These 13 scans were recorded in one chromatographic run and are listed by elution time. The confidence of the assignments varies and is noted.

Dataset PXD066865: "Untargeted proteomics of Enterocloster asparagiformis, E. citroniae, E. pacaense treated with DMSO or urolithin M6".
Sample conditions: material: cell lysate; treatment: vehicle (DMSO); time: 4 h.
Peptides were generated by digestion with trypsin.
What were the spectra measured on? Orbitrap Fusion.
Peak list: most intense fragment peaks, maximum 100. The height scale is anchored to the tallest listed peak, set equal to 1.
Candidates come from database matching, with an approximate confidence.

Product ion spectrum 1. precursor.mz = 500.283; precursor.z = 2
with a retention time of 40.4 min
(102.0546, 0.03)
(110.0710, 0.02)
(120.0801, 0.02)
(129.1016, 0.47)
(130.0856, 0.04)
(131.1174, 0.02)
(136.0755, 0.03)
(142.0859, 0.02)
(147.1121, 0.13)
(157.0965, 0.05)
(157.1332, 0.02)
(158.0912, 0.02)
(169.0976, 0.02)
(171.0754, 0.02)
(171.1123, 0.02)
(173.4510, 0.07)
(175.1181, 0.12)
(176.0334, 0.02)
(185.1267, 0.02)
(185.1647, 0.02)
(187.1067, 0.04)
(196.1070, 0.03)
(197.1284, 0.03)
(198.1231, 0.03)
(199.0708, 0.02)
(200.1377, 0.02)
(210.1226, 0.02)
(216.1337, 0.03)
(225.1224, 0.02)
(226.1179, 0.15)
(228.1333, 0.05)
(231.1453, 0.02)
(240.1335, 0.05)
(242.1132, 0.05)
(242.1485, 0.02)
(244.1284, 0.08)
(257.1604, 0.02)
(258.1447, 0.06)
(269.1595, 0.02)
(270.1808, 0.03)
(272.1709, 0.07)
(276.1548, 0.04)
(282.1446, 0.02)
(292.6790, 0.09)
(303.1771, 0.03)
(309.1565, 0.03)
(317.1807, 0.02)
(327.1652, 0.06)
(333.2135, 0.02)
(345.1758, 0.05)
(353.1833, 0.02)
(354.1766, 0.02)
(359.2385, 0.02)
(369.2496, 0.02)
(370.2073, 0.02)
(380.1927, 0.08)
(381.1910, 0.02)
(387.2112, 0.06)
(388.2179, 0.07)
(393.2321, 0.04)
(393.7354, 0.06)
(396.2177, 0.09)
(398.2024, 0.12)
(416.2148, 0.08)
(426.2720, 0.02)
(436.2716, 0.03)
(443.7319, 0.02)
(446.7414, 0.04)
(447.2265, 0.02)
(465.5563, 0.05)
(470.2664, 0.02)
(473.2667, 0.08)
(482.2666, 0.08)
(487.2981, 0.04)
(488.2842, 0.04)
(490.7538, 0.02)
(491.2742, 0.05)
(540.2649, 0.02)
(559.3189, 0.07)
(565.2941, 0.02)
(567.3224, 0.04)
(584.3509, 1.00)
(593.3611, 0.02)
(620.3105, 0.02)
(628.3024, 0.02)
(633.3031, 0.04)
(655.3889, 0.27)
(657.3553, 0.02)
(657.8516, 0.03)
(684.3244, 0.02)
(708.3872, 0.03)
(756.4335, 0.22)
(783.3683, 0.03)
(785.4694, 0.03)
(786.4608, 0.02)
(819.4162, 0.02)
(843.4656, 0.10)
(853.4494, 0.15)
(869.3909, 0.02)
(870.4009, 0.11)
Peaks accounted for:
ion	m/z
y1	175.1181
y2	303.1771
y4	487.2981
y5	584.3509
y5 2+	292.6790
y6	655.3889
y7	756.4335
y8	843.4656
b1	157.0965
b2	244.1284
b3	345.1758
b4	416.2148
y1-NH3	158.0912
y4-NH3	470.2664
y5-NH3	567.3224
y7-NH3 2+	370.2073
b2-H2O	226.1179
b3-H2O	327.1652
b4-H2O	398.2024
a1	129.1016
a2	216.1337
a3	317.1807
a4	388.2179
parent-H2O 2+	491.2742
int AL-CO	157.1332
int AP	169.0976
int AL	185.1267
int APA	240.1335
int LQ	242.1485
Peptide: [Formyl]-KSTAPALQR
Chance of being right: 40%
Competing matches: K[Formyl]STAPALQR 30%; KS[Formyl]TAPALQR 20%

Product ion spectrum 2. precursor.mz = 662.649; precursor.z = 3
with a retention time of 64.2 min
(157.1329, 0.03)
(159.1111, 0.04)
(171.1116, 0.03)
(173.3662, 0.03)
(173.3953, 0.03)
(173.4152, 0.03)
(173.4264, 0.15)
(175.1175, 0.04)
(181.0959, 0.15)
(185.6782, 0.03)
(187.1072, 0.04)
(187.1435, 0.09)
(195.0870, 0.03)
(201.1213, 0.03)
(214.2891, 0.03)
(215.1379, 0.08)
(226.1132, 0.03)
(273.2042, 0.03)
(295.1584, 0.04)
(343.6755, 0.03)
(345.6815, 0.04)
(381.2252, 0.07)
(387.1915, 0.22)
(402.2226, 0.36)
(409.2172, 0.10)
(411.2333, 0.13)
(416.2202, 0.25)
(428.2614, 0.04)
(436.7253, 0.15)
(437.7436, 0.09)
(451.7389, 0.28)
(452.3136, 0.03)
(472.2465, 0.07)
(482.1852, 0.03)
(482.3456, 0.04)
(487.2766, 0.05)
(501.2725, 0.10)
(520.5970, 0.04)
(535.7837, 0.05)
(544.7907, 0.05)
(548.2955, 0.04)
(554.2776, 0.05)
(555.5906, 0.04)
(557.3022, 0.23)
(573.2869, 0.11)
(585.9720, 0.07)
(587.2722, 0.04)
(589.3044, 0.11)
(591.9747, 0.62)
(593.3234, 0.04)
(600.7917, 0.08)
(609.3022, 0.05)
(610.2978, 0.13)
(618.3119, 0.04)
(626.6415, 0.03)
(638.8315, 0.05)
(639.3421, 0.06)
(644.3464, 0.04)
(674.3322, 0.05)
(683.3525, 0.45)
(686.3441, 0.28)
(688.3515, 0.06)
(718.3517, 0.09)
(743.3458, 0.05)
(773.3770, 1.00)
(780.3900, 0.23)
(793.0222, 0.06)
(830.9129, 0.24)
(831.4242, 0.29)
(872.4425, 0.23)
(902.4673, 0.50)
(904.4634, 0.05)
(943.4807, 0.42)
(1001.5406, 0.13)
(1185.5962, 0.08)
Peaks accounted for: no assignments
Peptide: unknown

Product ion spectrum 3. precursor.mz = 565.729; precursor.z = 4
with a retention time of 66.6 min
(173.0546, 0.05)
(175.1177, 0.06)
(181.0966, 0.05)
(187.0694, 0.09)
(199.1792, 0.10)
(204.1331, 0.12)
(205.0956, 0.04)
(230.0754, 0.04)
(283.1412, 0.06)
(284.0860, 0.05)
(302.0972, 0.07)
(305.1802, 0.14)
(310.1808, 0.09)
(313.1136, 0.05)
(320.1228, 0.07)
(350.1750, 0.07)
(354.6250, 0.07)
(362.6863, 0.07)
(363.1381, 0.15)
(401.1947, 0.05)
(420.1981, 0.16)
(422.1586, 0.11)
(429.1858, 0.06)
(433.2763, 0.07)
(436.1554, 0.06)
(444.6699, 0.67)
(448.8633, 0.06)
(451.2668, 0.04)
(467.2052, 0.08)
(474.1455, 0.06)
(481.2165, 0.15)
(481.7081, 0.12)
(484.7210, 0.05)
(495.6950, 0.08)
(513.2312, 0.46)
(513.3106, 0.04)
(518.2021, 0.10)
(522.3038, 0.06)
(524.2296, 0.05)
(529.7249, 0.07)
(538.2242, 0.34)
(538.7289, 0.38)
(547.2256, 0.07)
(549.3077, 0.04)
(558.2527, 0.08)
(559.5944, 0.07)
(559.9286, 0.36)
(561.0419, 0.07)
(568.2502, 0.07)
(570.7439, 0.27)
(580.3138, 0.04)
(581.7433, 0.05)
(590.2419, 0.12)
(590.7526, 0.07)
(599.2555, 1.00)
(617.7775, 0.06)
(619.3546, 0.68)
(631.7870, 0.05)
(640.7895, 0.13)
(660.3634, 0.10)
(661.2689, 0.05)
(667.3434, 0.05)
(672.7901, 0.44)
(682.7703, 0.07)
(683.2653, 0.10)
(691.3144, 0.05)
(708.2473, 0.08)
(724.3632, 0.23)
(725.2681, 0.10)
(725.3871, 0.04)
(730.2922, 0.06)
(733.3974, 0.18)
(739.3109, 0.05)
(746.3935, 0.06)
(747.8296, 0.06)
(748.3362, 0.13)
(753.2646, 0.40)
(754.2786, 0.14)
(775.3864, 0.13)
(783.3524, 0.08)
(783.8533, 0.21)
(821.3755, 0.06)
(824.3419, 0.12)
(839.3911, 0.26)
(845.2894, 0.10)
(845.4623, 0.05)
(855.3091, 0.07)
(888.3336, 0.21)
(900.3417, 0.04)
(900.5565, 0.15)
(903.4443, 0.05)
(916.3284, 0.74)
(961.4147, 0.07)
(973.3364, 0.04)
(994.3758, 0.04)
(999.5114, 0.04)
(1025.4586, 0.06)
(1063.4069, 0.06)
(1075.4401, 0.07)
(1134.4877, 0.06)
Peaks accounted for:
ion	m/z
y2	204.1331
y3	305.1802
y4	433.2763
y5	580.3138
y6	667.3434
y7	724.3632
y7 2+	362.6863
y8	839.3911
y8 2+	420.1981
y9 2+	484.7210
y10	1025.4586
y10 2+	513.2312
y11 2+	570.7439
y12 2+	599.2555
y13 2+	672.7901
y13 3+	448.8633
y19 3+	730.2922
b4	429.1858
b6	753.2646
b7	916.3284
y7-CH4SO	660.3634
y8-H2O	821.3755
y13-CH4SO 2+	640.7895
a4	401.1947
a6	725.2681
a7	888.3336
int GDG	230.0754
int DGE-H2O	284.0860
int DGE	302.0972
int FGD	320.1228
Peptide: AGYHC[+58.0055]YYFGDGEDGSM[+15.9949]KTGK
Chance of being right: 90%
From protein: Argininosuccinate lyase (GPL26_29645, A0AA41FMU1)

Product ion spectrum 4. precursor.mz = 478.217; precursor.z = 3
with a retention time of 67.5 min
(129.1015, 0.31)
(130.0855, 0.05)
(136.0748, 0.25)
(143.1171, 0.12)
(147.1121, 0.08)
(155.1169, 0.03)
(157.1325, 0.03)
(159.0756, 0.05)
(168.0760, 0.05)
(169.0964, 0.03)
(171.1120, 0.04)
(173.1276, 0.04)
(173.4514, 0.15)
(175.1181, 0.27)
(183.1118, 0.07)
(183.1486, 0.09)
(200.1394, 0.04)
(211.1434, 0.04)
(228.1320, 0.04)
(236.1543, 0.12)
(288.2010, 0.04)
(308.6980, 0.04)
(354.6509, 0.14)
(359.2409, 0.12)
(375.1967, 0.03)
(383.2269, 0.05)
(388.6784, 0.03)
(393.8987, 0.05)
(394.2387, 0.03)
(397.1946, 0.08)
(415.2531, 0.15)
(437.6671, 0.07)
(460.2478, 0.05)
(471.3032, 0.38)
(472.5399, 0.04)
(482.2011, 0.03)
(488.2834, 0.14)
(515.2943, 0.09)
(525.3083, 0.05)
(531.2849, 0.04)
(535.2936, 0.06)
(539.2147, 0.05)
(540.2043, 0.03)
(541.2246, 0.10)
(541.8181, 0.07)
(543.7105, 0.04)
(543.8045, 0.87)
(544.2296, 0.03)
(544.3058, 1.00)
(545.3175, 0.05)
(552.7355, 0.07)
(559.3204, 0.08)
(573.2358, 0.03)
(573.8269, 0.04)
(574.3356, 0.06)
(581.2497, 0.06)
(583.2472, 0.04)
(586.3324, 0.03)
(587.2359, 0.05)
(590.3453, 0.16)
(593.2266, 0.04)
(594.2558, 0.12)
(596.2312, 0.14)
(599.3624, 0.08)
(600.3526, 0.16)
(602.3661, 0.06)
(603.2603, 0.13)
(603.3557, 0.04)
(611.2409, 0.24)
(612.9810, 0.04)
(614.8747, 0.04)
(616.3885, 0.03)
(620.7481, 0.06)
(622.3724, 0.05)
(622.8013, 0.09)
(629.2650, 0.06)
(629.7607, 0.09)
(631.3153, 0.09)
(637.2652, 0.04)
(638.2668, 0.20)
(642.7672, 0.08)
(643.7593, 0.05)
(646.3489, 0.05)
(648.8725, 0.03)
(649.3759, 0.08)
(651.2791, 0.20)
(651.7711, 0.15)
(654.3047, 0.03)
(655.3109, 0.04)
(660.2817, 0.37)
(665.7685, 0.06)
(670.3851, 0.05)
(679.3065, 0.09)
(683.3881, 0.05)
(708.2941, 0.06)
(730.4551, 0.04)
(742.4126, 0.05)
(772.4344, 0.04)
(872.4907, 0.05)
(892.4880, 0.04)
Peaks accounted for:
ion	m/z
y1	147.1121
y4	460.2478
y5	559.3204
y10 2+	552.7355
y11 2+	603.2603
y12 2+	660.2817
b2	228.1320
y1-H2O	129.1015
y1-NH3	130.0855
y11-H2O 2+	594.2558
y12-H2O 2+	651.2791
y12-NH3 2+	651.7711
a2	200.1394
parent-NH3 3+	472.5399
Peptide: INTGSFTDVNQAK with a calcium ion in place of two protons (+37.947 Da) (unlocalised)
Chance of being right: 40%
Competing matches: none of these 60%

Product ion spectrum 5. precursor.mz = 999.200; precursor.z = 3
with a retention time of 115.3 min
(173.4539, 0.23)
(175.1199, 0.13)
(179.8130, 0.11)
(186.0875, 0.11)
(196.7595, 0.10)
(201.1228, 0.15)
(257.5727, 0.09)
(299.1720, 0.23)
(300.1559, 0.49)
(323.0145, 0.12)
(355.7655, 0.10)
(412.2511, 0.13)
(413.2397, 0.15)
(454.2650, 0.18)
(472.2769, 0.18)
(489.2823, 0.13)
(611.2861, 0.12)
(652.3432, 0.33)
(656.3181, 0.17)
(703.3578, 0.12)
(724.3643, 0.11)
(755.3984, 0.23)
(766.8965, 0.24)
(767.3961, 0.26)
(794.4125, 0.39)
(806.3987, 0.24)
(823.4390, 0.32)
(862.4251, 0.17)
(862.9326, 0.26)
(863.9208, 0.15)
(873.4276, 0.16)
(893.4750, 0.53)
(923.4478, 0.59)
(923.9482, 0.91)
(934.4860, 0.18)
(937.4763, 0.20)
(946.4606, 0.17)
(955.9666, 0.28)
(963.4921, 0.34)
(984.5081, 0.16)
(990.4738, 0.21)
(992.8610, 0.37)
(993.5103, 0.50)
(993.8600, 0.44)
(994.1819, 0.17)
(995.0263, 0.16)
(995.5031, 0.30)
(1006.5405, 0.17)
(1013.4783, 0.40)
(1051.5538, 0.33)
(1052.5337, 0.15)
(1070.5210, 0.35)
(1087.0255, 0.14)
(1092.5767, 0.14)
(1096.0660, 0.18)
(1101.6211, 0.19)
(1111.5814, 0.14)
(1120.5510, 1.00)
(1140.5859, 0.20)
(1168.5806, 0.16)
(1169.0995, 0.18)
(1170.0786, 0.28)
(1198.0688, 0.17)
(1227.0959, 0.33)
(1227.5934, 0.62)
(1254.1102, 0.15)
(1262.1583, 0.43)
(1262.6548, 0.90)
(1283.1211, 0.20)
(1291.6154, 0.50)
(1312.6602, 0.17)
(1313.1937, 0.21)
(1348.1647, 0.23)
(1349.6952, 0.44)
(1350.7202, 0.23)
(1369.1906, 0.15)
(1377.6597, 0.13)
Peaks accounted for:
ion	m/z
y1	175.1199
y5	489.2823
y6	652.3432
y8	794.4125
y9	893.4750
y13	1349.6952
y22 2+	1111.5814
y25 2+	1262.1583
y26 2+	1312.6602
b4	472.2769
b15 2+	766.8965
b16 2+	823.4390
b19 2+	995.0263
b20 2+	1051.5538
b4-H2O	454.2650
b7-H2O	755.3984
b10-NH3	995.5031
b11-NH3	1052.5337
b21-NH3 2+	1092.5767
parent-H2O 3+	992.8610
b15 2+ M+1	767.3961
y25 2+ M+1	1262.6548
Peptide: KLETPFGPAAGPHTQLTQNIVAAYVAGSR isolated at M+1
Chance of being right: 90%
Share of listed intensity explained: 32%
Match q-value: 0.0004
Residues whose order the peaks leave open: K1-E3, P5-G7, P8-Q15, T17-N19, V25-S28

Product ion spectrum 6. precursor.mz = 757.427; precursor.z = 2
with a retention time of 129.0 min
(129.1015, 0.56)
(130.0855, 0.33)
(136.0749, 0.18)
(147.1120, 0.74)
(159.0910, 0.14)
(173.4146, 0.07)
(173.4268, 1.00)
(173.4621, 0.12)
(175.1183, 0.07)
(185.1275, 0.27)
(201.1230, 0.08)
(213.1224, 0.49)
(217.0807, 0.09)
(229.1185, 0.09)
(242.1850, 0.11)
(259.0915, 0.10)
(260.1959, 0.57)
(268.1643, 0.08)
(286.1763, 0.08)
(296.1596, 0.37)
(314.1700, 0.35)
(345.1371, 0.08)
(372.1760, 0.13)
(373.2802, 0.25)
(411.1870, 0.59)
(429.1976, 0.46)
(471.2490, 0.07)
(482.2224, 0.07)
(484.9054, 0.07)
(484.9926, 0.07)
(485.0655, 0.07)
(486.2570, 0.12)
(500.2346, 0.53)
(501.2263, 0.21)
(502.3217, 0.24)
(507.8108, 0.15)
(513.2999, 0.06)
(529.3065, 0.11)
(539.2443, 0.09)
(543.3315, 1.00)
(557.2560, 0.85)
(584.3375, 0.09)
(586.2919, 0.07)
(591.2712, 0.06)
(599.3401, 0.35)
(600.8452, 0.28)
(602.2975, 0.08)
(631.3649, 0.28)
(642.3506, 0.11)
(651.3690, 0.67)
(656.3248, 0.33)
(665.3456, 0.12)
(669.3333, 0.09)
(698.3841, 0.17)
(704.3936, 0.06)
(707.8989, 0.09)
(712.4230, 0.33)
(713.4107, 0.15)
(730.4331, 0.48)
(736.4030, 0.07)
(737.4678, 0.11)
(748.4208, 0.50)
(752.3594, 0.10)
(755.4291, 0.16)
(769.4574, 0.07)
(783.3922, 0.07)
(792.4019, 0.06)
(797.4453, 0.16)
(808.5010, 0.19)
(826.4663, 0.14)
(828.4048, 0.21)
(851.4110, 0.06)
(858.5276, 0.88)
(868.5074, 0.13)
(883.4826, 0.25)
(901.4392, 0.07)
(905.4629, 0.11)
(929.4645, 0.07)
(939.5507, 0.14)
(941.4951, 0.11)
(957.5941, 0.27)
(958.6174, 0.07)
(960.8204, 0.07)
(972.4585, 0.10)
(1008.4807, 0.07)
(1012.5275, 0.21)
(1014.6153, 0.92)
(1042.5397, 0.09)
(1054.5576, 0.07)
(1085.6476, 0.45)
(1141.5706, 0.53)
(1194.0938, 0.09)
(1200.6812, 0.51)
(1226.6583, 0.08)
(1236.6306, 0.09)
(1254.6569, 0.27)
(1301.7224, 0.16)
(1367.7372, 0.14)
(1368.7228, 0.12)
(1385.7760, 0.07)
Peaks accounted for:
ion	m/z
y1	147.1120
y2	260.1959
y3	373.2802
y4	502.3217
y5	631.3649
y6	730.4331
y7	858.5276
y8	957.5941
y9	1014.6153
y9 2+	507.8108
y10	1085.6476
y10 2+	543.3315
y11	1200.6812
y11 2+	600.8452
y12	1301.7224
y12 2+	651.3690
b2	213.1224
b3	314.1700
b4	429.1976
b5	500.2346
b6	557.2560
b7	656.3248
b9	883.4826
b10	1012.5275
b11	1141.5706
b12	1254.6569
b13	1367.7372
y1-H2O	129.1015
y1-NH3	130.0855
y2-H2O	242.1850
y6-H2O	712.4230
y6-NH3	713.4107
b3-H2O	296.1596
b4-H2O	411.1870
b5-H2O	482.2224
b6-H2O	539.2443
b12-H2O	1236.6306
a2	185.1275
a3	286.1763
a12	1226.6583
parent-H2O 2+	748.4208
int VE-CO	201.1230
int TD	217.0807
int VE	229.1185
int EE	259.0915
int TDAG	345.1371
int EEL	372.1760
int KVEE	486.2570
Peptide: [Formyl]-ALTDAGVKVEELLK
Chance of being right: 90%
Share of listed intensity explained: 72%
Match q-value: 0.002
From protein: D-galactose/methyl-galactoside binding periplasmic protein MglB (CLOSTASPAR_03035, C0D198)
Residues whose order the peaks leave open: A1-L2

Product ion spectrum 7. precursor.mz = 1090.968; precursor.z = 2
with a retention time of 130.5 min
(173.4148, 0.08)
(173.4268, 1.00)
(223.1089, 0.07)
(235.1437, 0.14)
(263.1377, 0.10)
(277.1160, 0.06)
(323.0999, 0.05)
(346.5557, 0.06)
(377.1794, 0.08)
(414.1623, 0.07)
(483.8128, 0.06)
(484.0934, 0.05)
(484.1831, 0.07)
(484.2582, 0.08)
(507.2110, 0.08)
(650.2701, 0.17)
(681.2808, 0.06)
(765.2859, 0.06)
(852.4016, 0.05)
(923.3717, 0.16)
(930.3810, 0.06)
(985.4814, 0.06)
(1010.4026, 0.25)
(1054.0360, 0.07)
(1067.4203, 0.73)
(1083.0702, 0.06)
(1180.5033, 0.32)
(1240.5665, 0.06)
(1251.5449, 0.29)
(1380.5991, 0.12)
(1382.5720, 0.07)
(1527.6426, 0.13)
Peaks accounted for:
ion	m/z
y3	377.1794
y6	650.2701
y7	765.2859
y9	923.3717
y10	1010.4026
y11	1067.4203
y12	1180.5033
y13	1251.5449
y14	1380.5991
y15	1527.6426
b2	263.1377
b4	507.2110
b7	930.3810
b11-H2O	1240.5665
a2	235.1437
int FE	277.1160
Peptide: YVEDFFEALGSSADSADS[Formyl]SR
Chance of being right: 45%
Competing matches: YVEDFFEALGSSADSADSS[Formyl]R 45%; none of these 10%

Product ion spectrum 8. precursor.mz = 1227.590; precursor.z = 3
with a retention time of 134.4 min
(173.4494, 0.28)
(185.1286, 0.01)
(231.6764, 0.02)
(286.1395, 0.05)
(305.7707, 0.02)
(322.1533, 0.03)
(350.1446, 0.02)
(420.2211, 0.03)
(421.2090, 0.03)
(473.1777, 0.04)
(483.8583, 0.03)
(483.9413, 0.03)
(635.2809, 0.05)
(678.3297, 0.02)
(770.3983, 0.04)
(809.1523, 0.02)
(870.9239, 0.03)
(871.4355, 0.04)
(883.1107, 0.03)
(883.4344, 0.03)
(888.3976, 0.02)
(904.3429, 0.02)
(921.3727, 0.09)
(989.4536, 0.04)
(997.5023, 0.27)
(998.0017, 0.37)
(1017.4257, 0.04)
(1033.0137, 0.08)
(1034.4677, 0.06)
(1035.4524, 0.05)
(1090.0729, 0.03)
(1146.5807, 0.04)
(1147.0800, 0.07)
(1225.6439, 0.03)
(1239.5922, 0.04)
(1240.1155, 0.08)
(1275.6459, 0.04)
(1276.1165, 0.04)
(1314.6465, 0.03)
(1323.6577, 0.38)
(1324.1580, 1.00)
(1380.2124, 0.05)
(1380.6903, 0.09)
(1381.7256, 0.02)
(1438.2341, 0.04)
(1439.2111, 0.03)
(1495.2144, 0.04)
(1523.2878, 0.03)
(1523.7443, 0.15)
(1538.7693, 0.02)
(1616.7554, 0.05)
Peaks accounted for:
ion	m/z
y4	420.2211
y10	1225.6439
y13	1538.7693
y15 2+	870.9239
y18 2+	997.5023
y19 2+	1033.0137
y21 2+	1147.0800
y23 2+	1240.1155
y24 2+	1275.6459
y25 2+	1324.1580
y26 2+	1380.6903
y27 2+	1438.2341
y28 2+	1495.2144
y29 2+	1523.7443
y30 2+	1616.7554
b3	286.1395
b5	635.2809
b8	921.3727
b9	1034.4677
b8-NH3	904.3429
b9-NH3	1017.4257
int LA	185.1286
int WGND	473.1777
y18 2+ M+1	998.0017
Peptide: VADYWGNDIPAGEN[Deamidated]LAPGVSDAIEFRPYIEASSR
Chance of being right: 40%
Competing matches: none of these 60%

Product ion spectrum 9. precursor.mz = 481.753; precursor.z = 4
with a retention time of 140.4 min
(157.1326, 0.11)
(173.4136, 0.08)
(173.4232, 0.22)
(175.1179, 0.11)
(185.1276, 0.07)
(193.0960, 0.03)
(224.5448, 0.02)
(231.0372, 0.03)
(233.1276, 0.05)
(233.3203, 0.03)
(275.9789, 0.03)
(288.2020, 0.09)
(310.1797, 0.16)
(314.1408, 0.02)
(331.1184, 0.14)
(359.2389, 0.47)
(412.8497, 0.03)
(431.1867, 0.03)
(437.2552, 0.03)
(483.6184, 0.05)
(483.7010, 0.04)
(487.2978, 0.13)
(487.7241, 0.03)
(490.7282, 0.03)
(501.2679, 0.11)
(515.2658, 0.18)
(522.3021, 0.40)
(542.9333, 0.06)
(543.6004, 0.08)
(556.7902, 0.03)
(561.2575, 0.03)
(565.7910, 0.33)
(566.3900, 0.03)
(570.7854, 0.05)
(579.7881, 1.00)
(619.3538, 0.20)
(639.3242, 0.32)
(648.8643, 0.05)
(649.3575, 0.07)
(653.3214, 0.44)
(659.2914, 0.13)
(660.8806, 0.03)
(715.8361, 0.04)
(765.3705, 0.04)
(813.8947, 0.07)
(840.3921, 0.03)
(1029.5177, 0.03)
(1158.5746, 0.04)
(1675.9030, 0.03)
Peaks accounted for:
ion	m/z
y1	175.1179
y2	288.2020
y3	359.2389
y4	522.3021
y5	619.3538
y5 2+	310.1797
y11 2+	659.2914
y12 2+	715.8361
y13 2+	765.3705
y14 2+	813.8947
b2	185.1276
b10	1029.5177
b11	1158.5746
a2	157.1326
Peptide: ALIPVLPSAEEFPYAIR with a calcium ion in place of two protons (+37.947 Da) (unlocalised)
Chance of being right: 90%

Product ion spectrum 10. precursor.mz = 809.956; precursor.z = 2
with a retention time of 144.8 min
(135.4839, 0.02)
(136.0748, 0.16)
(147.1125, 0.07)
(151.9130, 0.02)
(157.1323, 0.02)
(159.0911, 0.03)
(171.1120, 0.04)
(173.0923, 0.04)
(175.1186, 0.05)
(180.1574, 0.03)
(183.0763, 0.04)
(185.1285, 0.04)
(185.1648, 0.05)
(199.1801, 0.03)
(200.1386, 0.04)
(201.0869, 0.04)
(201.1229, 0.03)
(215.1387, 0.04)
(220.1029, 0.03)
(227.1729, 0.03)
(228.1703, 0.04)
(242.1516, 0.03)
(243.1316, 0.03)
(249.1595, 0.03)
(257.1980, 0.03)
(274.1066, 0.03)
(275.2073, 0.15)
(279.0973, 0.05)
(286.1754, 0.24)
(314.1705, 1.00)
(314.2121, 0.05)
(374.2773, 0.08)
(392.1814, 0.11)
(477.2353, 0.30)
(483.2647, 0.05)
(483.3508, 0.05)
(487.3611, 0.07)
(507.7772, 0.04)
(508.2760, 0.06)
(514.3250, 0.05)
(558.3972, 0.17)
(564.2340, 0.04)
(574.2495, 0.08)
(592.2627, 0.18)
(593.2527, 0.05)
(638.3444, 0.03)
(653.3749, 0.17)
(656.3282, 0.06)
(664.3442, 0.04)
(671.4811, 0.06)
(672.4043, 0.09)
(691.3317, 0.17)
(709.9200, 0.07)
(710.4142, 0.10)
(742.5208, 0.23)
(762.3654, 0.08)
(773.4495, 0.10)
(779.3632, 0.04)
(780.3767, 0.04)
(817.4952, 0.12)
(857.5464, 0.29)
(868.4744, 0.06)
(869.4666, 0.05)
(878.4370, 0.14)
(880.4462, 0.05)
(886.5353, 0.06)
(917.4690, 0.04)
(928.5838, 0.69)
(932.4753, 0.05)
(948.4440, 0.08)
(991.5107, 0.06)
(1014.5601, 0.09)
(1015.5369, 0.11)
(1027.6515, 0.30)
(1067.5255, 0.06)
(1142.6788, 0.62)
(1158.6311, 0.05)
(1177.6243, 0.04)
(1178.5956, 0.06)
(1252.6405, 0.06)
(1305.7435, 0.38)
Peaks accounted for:
ion	m/z
y1	147.1125
y2	275.2073
y3	374.2773
y4	487.3611
y5	558.3972
y6	671.4811
y7	742.5208
y8	857.5464
y9	928.5838
y10	1027.6515
y10 2+	514.3250
y11	1142.6788
y12	1305.7435
y12 2+	653.3749
y13 2+	709.9200
b2	201.0869
b3	314.1705
b4	477.2353
b5	592.2627
b6	691.3317
b7	762.3654
y2-H2O	257.1980
b2-H2O	183.0763
b5-H2O	574.2495
a2	173.0923
a3	286.1754
int AL-CO	157.1323
int VA	171.1120
int AL	185.1285
int VK	228.1703
int YD	279.0973
int LYD	392.1814
imm Y	136.0748
Peptide: [Formyl]-TALYDVADAIALVKK
Chance of being right: 90%
Share of listed intensity explained: 70%
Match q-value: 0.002
Residues whose order the peaks leave open: T1-A2

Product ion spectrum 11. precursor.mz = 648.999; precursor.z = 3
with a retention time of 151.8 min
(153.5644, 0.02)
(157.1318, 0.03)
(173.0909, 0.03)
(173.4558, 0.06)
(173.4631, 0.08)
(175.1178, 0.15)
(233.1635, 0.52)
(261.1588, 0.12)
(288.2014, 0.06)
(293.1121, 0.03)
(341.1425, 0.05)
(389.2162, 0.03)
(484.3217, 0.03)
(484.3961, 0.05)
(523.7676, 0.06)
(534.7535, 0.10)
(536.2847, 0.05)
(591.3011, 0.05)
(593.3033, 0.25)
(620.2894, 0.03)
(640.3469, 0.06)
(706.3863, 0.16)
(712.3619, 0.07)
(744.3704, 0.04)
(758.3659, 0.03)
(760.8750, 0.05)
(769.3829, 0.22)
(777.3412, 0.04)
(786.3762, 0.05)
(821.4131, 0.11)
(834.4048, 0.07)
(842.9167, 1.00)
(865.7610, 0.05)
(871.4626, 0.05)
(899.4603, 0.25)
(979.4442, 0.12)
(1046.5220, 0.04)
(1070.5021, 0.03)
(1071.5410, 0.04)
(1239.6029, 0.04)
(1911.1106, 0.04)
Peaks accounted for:
ion	m/z
y1	175.1178
y3	389.2162
y4	536.2847
y5	593.3033
y6	706.3863
y7	821.4131
y9	1046.5220
y9 2+	523.7676
y12 2+	712.3619
y13 2+	769.3829
y14 2+	842.9167
b2	261.1588
b6	786.3762
b7	899.4603
b10	1239.6029
y13-NH3 2+	760.8750
y14-NH3 2+	834.4048
a2	233.1635
a7	871.4626
int PQD	341.1425
Peptide: FIFNEIIPQDLGFVDR and a sodium ion in place of a proton (+21.982 Da), position not fixed by the fragments
Chance of being right: 90%

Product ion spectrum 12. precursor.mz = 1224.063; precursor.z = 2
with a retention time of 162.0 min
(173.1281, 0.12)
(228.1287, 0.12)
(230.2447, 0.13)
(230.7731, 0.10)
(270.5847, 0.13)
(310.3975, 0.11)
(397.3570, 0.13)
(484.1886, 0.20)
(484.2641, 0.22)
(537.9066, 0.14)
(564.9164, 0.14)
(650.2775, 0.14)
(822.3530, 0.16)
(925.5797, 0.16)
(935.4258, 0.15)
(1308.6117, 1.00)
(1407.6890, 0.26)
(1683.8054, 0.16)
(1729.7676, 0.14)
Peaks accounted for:
ion	m/z
y5	650.2775
y7	822.3530
y11	1308.6117
y12	1407.6890
y14	1683.8054
a2	173.1281
Peptide: SIQDGDFFEVPEFLTAVENC[+58.0055]K isolated at M+1
Chance of being right: 90%
From protein: 2,3-bisphosphoglycerate-independent phosphoglycerate mutase (gpmI, C0CYP2)

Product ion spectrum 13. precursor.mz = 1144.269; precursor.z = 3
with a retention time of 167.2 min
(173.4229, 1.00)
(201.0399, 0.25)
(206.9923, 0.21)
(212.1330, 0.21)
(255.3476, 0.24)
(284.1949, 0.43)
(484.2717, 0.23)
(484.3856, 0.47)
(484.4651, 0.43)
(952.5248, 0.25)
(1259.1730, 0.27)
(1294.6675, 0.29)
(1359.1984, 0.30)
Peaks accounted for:
ion	m/z
y17 2+	952.5248
y24 2+	1294.6675
y25 2+	1359.1984
b3	284.1949
Peptide: ALVMEGLEAN[Deamidated]LGEQAIFDFGQALPVKEEVLAK
Chance of being right: 40%
Competing matches: ALVMEGLEANLGEQAIFDFGQALPVKEEVLAK isolated at M+1 10%; none of these 50%